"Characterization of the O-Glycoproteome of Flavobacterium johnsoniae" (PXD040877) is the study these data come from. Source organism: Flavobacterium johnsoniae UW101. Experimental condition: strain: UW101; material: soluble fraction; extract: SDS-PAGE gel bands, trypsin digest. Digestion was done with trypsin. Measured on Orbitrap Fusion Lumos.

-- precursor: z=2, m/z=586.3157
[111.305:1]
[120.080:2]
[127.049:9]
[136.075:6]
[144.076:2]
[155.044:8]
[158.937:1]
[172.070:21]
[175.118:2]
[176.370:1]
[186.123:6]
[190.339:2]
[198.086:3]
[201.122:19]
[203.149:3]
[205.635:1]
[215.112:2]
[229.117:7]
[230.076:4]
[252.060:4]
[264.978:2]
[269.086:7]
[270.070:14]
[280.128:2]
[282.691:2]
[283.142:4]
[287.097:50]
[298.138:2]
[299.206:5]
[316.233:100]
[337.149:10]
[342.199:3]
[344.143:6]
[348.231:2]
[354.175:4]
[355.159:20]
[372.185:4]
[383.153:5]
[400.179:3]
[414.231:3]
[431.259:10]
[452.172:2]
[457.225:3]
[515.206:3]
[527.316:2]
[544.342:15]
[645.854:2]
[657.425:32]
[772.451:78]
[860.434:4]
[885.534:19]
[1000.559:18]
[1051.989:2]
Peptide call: GNDIDILDLR(me2)
Match probability: 90%
Modifications: dimethylation on R10 | Calculated mass: 1170.6245 Da | Precursor error: -6.5 ppm | Cleavages seen: 8 of 9 | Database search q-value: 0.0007 | Taxon: Flavobacterium johnsoniae | Stretches of unproven order: G1-N2
Fragment annotation: 203.149 y1, 316.233 y2, 431.259 y3, 544.342 y4, 657.425 y5, 772.451 y6, 885.534 y7, 1000.559 y8, 172.070 b2, 287.097 b3, 400.179 b4, 515.206 b5, 186.123 y1-NH3, 299.206 y2-NH3, 414.231 y3-NH3, 527.316 y4-NH3, 155.044 b2-NH3, 269.086 b3-H2O, 270.070 b3-NH3, 383.153 b4-NH3, 144.076 a2, 372.185 a4, 201.122 int DI-CO, 229.117 int DI, 230.076 int ND, 342.199 int IDI, 344.143 int DID, 457.225 int DIDI